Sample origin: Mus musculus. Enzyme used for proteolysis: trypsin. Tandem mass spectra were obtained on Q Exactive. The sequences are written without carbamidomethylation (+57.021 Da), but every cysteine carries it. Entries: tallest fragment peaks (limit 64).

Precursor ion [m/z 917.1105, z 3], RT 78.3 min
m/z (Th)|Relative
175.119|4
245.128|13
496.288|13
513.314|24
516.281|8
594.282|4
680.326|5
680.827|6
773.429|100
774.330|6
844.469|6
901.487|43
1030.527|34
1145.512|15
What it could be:
- ATPFVEGEDAQITCTVEGAPYPQIR - probable
Modifications: only the fixed ones
Formula: C120H185N31O41S
Monoisotopic mass: 2748.3065 Da
Matched intensity: 92%
From protein: Obscurin (Obscn, A2AAJ9)
Protein positions: 7065-7089
Precursor neutral mass: 2748.310 Da
Order not shown by the fragments: A1-V5, E6-Q11, I12-V16, P20-Y21, P22-I24
What each peak is: 175.12 = y1, 245.13 = internal-PF, 496.29 = y4-NH3, 513.31 = y4, 516.28 = b5, 773.43 = y6, 844.47 = y7, 901.49 = y8, 1030.53 = y9, 1145.51 = b11